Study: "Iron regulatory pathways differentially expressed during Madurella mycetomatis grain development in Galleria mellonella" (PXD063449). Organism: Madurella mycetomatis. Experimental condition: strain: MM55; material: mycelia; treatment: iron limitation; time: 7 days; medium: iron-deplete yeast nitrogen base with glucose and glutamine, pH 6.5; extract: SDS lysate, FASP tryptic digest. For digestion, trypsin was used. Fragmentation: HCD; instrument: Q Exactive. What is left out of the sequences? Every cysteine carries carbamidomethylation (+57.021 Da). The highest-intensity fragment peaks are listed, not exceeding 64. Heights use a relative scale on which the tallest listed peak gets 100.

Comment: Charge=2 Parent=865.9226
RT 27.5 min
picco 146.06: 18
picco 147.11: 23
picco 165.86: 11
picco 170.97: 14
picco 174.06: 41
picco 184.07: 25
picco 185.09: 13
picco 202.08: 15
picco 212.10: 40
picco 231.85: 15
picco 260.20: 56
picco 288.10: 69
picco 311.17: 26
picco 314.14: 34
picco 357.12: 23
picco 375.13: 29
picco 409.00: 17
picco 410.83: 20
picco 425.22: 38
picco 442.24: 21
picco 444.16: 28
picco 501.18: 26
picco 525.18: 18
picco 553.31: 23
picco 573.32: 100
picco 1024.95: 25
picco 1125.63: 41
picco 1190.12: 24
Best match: [+42.0106]-MNSSGSPNVNKPTDLK
Reliability: fairly high
Also possible: n/a
Formula: C71H119N21O27S
Calculated monoisotopic mass: 1729.8305 Da
Precursor mass error: +0.1 ppm
Intensity explained: 77%
Bond coverage: 7 of 15
Source protein: Uncharacterized protein (MMYC01_204742, A0A175W7J6)
Residues: 1-16
Species: Madurella mycetomatis
Observed mass: 1729.831 Da
Explained peaks: {"146.06": "a1", "147.11": "y1", "174.06": "b1", "184.07": "int. NS-H2O", "185.09": "int. SP", "202.08": "int. NS", "212.10": "int. PN", "260.20": "y2", "288.10": "b2", "311.17": "int. PNV", "314.14": "int. PTD", "357.12": "b3-H2O", "375.13": "b3", "425.22": "int. PNVN", "444.16": "b4-H2O", "501.18": "b5-H2O", "573.32": "y5", "1125.63": "y10"}